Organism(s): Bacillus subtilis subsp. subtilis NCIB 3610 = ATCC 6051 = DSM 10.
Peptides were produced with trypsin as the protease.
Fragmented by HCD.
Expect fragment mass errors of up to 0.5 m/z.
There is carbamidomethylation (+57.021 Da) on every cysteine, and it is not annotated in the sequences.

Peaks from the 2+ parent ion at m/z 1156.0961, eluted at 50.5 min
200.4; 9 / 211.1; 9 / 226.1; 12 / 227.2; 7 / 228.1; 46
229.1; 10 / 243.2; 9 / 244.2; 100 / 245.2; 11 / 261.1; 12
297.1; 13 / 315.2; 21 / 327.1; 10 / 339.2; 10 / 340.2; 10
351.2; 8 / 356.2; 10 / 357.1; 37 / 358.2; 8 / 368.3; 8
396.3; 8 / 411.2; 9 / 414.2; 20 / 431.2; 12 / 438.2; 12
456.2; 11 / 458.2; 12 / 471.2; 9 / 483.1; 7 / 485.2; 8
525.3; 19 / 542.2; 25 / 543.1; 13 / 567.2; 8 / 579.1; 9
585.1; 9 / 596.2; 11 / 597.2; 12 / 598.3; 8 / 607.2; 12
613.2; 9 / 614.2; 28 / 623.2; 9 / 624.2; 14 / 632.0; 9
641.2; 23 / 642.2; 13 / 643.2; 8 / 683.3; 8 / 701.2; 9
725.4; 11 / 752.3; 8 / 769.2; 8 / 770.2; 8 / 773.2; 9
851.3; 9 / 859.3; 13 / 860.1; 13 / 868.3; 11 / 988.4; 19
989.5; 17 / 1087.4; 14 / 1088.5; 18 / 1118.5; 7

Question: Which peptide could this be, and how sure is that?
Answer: NLEGQVQVQDIVESANETIPK (confidence 98%)

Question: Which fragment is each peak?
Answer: b2-NH3 at 211.1, y2-H2O at 226.1, b2 at 228.1, y2 at 244.2, b3-H2O or y3-H2O at 339.2, b3-NH3 or y3-NH3 at 340.2, y3 or b3 at 357.1, b4-H2O at 396.3, b4 at 414.2, y4 at 458.2, b5 at 542.2, a6 at 613.2, b6-H2O at 623.2, b6-NH3 at 624.2, b6 at 641.2, b6 M+1 at 642.2, y6-H2O at 683.3, y6 at 701.2, b7-NH3 at 752.3, b7 at 769.2, b8-NH3 at 851.3, y8 at 859.3, b8 at 868.3, y9 at 988.4, y10 at 1087.4

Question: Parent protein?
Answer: Trifunctional nucleotide phosphoesterase protein YfkN (yfkN, O34313), residues 215 to 235.

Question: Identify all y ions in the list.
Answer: y2, y4, y6, y8, y9 and y10.